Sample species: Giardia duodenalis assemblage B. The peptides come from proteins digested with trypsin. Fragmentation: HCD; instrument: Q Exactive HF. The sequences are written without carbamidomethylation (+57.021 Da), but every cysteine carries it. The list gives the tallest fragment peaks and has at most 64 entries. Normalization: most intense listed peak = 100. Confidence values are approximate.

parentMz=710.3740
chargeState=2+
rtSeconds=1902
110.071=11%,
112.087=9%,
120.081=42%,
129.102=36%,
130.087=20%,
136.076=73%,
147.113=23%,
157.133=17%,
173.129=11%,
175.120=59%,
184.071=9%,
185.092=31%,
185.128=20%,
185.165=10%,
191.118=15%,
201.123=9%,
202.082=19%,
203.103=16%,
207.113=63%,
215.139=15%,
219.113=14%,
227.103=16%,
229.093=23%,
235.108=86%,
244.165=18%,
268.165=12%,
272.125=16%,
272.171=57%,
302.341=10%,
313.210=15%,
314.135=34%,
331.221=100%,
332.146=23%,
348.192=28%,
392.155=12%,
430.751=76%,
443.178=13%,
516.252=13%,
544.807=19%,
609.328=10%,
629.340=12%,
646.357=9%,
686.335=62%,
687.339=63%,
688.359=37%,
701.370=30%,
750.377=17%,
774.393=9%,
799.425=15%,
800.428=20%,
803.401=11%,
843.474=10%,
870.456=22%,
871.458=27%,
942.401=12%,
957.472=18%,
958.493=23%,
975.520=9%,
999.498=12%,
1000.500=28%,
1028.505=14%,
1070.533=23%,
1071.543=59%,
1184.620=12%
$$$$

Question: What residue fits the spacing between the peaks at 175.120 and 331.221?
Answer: That is a gap of 156.101, so it matches arginine (R) (residue mass 156.101).

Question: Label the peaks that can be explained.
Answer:
y1 +R: 175.120
y2 +R: 331.221
y5 +ISD: 646.357
y7^2 +TL: 430.751
y8 +D: 975.520
y9^2 +I: 544.807
y10^2 +E: 609.328
b2 +TT: 203.103
b3 +E: 332.146
b7: 774.393
y2-H2O: 313.210
y4-NH3: 516.252
y5-NH3: 629.340
y7-NH3: 843.474
y8-NH3: 958.493
b2-H2O: 185.092
b3-H2O: 314.135
precursor-H2O^2: 701.370
immonium R-NH3: 112.087

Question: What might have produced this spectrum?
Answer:
1. TTEIDTLISDRR, confident

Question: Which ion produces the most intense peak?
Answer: m/z 331.221 is identified as y2, representing the last 2 residues (RR), charge 1+.

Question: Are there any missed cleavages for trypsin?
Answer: Yes; the enzyme missed 1, after R11.